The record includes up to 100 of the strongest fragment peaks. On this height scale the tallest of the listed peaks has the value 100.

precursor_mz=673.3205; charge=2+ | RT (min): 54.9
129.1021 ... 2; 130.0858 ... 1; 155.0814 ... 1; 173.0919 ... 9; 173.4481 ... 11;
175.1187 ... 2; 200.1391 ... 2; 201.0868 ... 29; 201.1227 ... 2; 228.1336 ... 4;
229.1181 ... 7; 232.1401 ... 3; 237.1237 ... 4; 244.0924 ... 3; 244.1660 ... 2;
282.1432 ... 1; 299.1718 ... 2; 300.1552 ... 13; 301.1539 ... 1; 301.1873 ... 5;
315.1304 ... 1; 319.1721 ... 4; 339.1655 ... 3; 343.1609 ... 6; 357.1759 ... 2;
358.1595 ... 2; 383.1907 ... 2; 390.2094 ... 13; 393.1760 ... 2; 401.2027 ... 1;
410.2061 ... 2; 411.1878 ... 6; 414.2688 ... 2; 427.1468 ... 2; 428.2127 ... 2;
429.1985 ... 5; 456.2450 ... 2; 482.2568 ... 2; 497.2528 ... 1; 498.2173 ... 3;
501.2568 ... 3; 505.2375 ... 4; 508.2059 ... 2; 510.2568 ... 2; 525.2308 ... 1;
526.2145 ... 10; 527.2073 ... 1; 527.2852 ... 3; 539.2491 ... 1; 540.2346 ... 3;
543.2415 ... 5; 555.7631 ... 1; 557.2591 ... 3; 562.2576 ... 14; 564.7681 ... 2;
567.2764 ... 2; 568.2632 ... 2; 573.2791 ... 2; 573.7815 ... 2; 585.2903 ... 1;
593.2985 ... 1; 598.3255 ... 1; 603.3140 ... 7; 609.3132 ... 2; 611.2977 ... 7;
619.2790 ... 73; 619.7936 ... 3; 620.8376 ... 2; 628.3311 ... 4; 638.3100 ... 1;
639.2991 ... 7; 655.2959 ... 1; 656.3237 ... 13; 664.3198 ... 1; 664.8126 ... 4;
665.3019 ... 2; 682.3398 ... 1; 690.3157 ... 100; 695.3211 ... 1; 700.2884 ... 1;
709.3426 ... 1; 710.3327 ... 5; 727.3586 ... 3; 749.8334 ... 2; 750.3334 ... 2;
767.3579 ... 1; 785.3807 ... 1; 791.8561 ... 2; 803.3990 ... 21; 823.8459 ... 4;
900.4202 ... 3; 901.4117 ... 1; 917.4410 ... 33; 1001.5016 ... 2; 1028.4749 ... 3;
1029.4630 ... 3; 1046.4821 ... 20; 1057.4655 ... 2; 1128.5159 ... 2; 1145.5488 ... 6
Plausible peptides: {"AEVENLAGGDASGR": "near certain, 99%"}
Mods: none; Monoisotopic mass: 1344.6270 Da; Explained intensity: 80%; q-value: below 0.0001; Measured neutral mass: 1344.626 Da; Order not shown by the fragments: A1-E2
Peak assignments: 173.0919 = a2; 175.1187 = y1; 200.1391 = internal NL-CO; 201.0868 = b2; 201.1227 = internal EV-CO; 228.1336 = internal NL; 229.1181 = internal EV; 232.1401 = y2; 244.0924 = internal EN; 282.1432 = b3-H2O; 299.1718 = internal NLA; 300.1552 = b3; 319.1721 = y3; 339.1655 = internal ENL-H2O; 343.1609 = internal VEN; 357.1759 = internal ENL; 358.1595 = internal EVE; 390.2094 = y4; 401.2027 = a4; 411.1878 = b4-H2O; 428.2127 = internal ENLA; 429.1985 = b4; 456.2450 = internal VENL; 505.2375 = y5; 525.2308 = b5-H2O; 526.2145 = b5-NH3; 543.2415 = b5; 562.2576 = y6; 564.7681 = y12-NH3++; 573.2791 = y12++; 573.7815 = y12++ 13C; 619.2790 = y7; 628.3311 = a6; 638.3100 = b6-H2O; 639.2991 = b6-NH3; 656.3237 = b6; 664.3198 = precursor-H2O++; 664.8126 = precursor-NH3++; 690.3157 = y8; 710.3327 = b7-NH3; 727.3586 = b7; 767.3579 = b8-NH3; 803.3990 = y9; 900.4202 = y10-NH3; 917.4410 = y10; 1028.4749 = y11-H2O; 1029.4630 = y11-NH3; 1046.4821 = y11; 1145.5488 = y12

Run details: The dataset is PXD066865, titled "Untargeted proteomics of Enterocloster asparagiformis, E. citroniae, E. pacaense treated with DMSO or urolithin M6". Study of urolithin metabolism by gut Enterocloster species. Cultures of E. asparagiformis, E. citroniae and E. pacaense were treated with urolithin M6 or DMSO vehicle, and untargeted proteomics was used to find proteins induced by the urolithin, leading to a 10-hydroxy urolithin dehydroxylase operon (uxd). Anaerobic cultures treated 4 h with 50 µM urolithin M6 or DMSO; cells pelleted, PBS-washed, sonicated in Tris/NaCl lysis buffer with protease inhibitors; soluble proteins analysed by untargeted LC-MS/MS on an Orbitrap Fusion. The digesting enzyme was trypsin. Measurements were performed with Orbitrap Fusion as the instrument.